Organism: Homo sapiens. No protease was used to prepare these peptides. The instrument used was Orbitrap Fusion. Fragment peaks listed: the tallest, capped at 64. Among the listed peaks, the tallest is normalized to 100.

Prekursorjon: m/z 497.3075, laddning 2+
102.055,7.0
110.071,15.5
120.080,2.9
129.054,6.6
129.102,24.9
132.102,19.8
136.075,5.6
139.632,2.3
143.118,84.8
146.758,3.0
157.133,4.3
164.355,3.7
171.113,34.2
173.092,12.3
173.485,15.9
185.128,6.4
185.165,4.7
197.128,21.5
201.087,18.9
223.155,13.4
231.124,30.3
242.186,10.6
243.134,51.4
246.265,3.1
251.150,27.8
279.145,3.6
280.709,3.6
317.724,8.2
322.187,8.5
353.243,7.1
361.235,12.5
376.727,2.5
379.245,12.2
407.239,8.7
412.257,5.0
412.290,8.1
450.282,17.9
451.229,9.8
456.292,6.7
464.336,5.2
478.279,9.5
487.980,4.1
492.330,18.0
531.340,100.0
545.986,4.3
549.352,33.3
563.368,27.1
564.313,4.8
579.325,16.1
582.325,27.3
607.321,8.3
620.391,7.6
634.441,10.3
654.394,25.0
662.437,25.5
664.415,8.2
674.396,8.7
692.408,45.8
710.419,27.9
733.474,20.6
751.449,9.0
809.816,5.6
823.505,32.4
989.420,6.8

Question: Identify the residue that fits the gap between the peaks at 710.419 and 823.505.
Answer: The spacing of 113.086 matches leucine or isoleucine (L/I), whose residue mass is 113.084.

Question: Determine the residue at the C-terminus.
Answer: L/I, that is, leucine or isoleucine.

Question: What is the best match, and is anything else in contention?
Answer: AVLKHIAEL
How sure: confident, 99%

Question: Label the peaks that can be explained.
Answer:
mz,ion
531.340,b5-H2O
143.118,a2
243.134,y2-H2O
692.408,y6-H2O
171.113,b2
549.352,b5
823.505,y7
710.419,y6
251.150,internal-HI
582.325,y5
662.437,b6
733.474,b7
132.102,y1
201.087,internal-AE
492.330,internal-LKHI
450.282,internal-KHIA
110.071,immonium H
223.155,internal-HI-CO
173.092,internal-AE-CO
379.245,internal-LKH
242.186,internal-LK
634.441,a6
451.229,internal-HIAE
322.187,internal-HIA
412.290,b4
102.055,immonium E
185.128,internal-IA
412.257,y7++
564.313,y5-H2O
157.133,internal-IA-CO

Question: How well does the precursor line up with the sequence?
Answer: The deviation from the calculated m/z of 497.3082 is -1.4 ppm.

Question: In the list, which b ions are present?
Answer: b2, b4, b5, b6 and b7.

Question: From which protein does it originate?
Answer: Ubiquitin-like modifier-activating enzyme 6 (UBA6, A0AVT1), residues 121 to 129.

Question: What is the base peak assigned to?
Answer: Assignment for m/z 531.340: b5-H2O, i.e. the first 5 residues (AVLKH), charge 1+ after loss of water.